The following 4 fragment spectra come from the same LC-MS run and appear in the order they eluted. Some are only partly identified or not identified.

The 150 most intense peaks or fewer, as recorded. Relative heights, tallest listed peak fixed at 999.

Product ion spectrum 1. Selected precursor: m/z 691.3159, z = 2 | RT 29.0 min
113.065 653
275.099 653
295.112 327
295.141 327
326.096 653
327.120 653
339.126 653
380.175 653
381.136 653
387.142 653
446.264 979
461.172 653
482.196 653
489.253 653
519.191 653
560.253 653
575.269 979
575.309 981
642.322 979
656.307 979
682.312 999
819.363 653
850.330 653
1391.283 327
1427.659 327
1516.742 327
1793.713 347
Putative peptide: unidentified
Precursor neutral mass: 1380.617 Da

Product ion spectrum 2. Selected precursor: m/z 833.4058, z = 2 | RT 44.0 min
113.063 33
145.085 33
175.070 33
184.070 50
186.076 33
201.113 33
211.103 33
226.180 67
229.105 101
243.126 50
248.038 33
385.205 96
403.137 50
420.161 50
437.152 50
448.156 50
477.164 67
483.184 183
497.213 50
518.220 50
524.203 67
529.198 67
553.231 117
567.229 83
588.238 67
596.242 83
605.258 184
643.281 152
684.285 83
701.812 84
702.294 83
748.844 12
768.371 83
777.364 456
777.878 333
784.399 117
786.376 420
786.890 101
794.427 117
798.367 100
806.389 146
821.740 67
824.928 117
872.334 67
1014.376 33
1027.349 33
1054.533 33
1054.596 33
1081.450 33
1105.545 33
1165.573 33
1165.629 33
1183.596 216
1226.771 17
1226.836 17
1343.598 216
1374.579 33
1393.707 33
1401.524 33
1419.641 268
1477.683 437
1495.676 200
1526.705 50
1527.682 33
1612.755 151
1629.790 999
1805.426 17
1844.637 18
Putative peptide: unassigned
Precursor neutral mass: 1664.797 Da

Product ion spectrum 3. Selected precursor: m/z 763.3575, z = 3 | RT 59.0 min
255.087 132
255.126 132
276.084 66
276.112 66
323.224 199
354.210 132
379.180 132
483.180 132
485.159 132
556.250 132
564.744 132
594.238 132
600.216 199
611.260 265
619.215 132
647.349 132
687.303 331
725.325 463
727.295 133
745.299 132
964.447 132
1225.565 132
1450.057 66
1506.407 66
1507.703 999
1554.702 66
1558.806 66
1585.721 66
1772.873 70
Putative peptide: none found
Precursor neutral mass: 2287.051 Da

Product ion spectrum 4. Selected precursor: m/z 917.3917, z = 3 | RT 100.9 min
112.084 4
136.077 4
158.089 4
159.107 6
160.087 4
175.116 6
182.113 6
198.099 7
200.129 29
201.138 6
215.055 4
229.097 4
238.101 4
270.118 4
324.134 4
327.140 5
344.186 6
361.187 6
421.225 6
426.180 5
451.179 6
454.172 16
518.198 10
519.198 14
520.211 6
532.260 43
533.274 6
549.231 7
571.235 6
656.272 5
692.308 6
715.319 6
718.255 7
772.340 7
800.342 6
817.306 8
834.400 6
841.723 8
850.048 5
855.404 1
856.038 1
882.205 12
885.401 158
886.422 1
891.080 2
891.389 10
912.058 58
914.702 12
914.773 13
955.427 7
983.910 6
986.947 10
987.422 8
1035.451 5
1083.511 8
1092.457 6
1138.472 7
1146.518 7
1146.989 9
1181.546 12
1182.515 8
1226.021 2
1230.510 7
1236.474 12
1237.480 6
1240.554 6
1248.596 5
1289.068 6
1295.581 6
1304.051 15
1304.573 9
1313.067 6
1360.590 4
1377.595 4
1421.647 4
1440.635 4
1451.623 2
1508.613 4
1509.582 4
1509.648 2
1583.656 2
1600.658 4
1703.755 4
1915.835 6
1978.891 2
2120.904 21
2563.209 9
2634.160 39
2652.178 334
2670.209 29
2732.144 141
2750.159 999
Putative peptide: no peptide assigned
Precursor neutral mass: 2749.153 Da

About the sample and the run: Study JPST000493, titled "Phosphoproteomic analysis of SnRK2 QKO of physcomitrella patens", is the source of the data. The study looks for phosphoproteins that act downstream of SnRK2 protein kinases in abscisic acid (ABA) signalling in the moss Physcomitrella patens. Phosphoproteomes of a SnRK2 quadruple knockout mutant were measured by label-free LC-MS/MS, presumably alongside wild type. Experimental condition: organism: Physcomitrella patens. The digest was prepared with trypsin. Spectra were acquired on TripleTOF 5600.